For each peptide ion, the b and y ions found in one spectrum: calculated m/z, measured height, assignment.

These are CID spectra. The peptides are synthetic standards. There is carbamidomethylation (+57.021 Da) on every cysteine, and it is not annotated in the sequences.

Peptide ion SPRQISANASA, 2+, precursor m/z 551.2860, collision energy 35
177.087 110 (y2), 248.124 55 (y3), 341.193 27 (b3), 362.167 96 (y4), 427.728 27 (b8++)
433.204 55 (y5), 463.246 424 (b9++), 469.252 41 (b4), 506.762 999 (b10++), 507.770 27 (y10++)
520.236 315 (y6), 582.336 301 (b5), 669.368 96 (b6), 740.405 274 (b7), 761.379 14 (y8)
854.448 164 (b8), 917.480 14 (y9), 925.485 410 (b9)

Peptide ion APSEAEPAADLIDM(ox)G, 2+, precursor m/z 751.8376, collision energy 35
223.075 20 (y2), 256.129 30 (b3), 338.102 260 (y3), 385.172 60 (b4), 451.186 110 (y4)
456.209 60 (b5), 564.270 110 (y5), 585.251 889 (b6), 679.297 360 (y6), 682.304 50 (b7)
821.371 20 (y8), 824.378 430 (b9), 918.424 999 (y9), 939.405 170 (b10), 1047.466 100 (y10)
1052.490 240 (b11), 1118.503 30 (y11), 1165.573 629 (b12), 1280.600 140 (b13)

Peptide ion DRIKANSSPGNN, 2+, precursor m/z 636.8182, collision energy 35
272.135 110 (b2), 385.219 123 (b3), 401.178 27 (y4), 488.210 917 (y5), 501.254 27 (y10++)
513.314 301 (b4), 570.791 383 (b11++), 575.242 547 (y6), 579.305 999 (y11++), 584.352 876 (b5)
689.285 68 (y7), 698.394 356 (b6), 760.322 82 (y8), 785.426 753 (b7), 872.458 110 (b8)
888.417 41 (y9), 969.511 55 (b9), 1001.501 96 (y10)

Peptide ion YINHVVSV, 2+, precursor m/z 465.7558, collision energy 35
205.118 539 (y2), 277.155 50 (b2), 304.187 30 (y3), 363.700 30 (b6++), 384.224 30 (y7++)
391.198 10 (b3), 403.255 10 (y4), 407.216 140 (b7++), 528.257 20 (b4), 627.325 100 (b5)
654.357 150 (y6), 726.393 999 (b6), 813.425 270 (b7)

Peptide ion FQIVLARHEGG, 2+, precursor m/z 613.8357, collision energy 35
262.103 30 (y3), 276.134 250 (b2), 313.654 20 (y6++), 370.196 30 (y7++), 389.218 240 (b3)
399.162 120 (y4), 414.758 30 (b7++), 419.730 110 (y8++), 476.272 150 (y9++), 483.288 200 (b8++)
488.287 220 (b4), 540.301 60 (y10++), 547.809 999 (b9++), 555.263 310 (y5), 576.320 390 (b10++)
601.371 90 (b5), 626.300 599 (y6), 672.408 40 (b6), 739.385 929 (y7), 828.509 270 (b7)
838.453 779 (y8), 951.537 80 (y9), 965.568 220 (b8)

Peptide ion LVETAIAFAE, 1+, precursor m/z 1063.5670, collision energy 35
514.287 50 (b5), 550.287 50 (y5), 621.324 20 (y6), 627.371 160 (b6), 698.408 310 (b7)
722.372 50 (y7), 845.477 799 (b8), 851.415 40 (y8), 916.514 999 (b9), 950.483 60 (y9)

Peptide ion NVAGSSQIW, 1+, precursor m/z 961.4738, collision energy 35
429.209 20 (b5), 446.240 20 (y3), 516.241 20 (b6), 533.272 30 (y4), 620.304 10 (y5)
644.300 170 (b7), 677.325 90 (y6), 748.362 190 (y7), 757.384 999 (b8), 847.431 20 (y8)

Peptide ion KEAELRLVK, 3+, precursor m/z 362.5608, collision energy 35
147.113 80 (y1), 258.145 20 (b2), 314.729 999 (y5++), 379.250 10 (y6++), 414.769 250 (y7++)
420.751 20 (b7++), 458.225 130 (b4), 470.285 340 (b8++), 479.290 769 (y8++), 628.450 10 (y5)

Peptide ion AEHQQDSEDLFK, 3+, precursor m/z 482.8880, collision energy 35
147.113 42 (y1), 201.087 62 (b2), 233.606 21 (b4++), 294.181 208 (y2), 297.635 166 (b5++)
338.146 166 (b3), 355.149 999 (b6++), 369.687 187 (y6++), 398.665 395 (b7++), 407.265 270 (y3)
427.201 104 (y7++), 463.186 250 (b8++), 466.204 229 (b4), 520.699 208 (b9++), 522.292 791 (y4)
555.259 62 (y9++), 577.241 104 (b10++), 594.263 166 (b5), 623.789 333 (y10++), 650.776 62 (b11++)
651.335 937 (y5), 688.310 125 (y11++), 709.290 166 (b6), 738.367 895 (y6), 796.322 62 (b7)
853.394 333 (y7)

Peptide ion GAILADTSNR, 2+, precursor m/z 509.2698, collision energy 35
175.119 21 (y1), 242.150 284 (b3), 289.162 95 (y2), 355.234 326 (b4), 376.194 158 (y3)
388.698 84 (y7++), 426.271 463 (b5), 445.241 379 (y8++), 477.242 999 (y4), 480.759 347 (y9++)
541.298 95 (b6), 592.269 631 (y5), 642.346 95 (b7), 663.306 757 (y6), 729.378 84 (b8)
776.390 442 (y7), 843.421 21 (b9), 889.474 21 (y8)

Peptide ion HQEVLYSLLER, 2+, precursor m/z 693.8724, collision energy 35
266.125 180 (b2), 304.162 30 (y2), 395.167 90 (b3), 417.246 70 (y3), 494.236 150 (b4)
530.330 70 (y4), 561.314 10 (y9++), 607.320 170 (b5), 617.362 390 (y5), 625.343 90 (y10++)
770.383 110 (b6), 780.425 500 (y6), 857.415 30 (b7), 893.509 529 (y7), 970.499 30 (b8)
992.578 420 (y8), 1083.583 40 (b9), 1121.620 999 (y9), 1212.626 60 (b10), 1249.679 290 (y10)

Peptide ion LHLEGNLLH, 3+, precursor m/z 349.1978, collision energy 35
156.077 350 (y1), 182.621 30 (b3++), 191.626 40 (y3++), 247.142 50 (b4++), 248.648 20 (y4++)
251.150 110 (b2), 269.161 270 (y2), 275.653 40 (b5++), 277.158 30 (y5++), 332.674 200 (b6++)
364.234 100 (b3), 382.245 270 (y3), 389.216 50 (b7++), 398.222 30 (y7++), 445.758 30 (b8++)
466.751 999 (y8++), 496.288 80 (y4), 550.298 30 (b5), 553.309 30 (y5), 664.341 40 (b6)
682.352 40 (y6), 777.425 30 (b7)

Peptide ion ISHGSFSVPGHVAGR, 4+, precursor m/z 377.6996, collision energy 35
232.140 130 (y2), 270.156 30 (y5++), 298.667 10 (y6++), 303.178 20 (y3), 338.182 20 (b3)
342.854 20 (y10+++), 347.193 999 (y7++), 358.672 10 (b7++), 369.517 20 (b11+++), 371.865 20 (y11+++)
390.872 20 (y12+++), 396.727 60 (y8++), 402.246 10 (y4), 408.206 60 (b8++), 440.243 90 (y9++)
465.569 60 (y14+++), 629.304 10 (b6), 697.850 30 (y14++), 716.336 40 (b7), 815.405 10 (b8)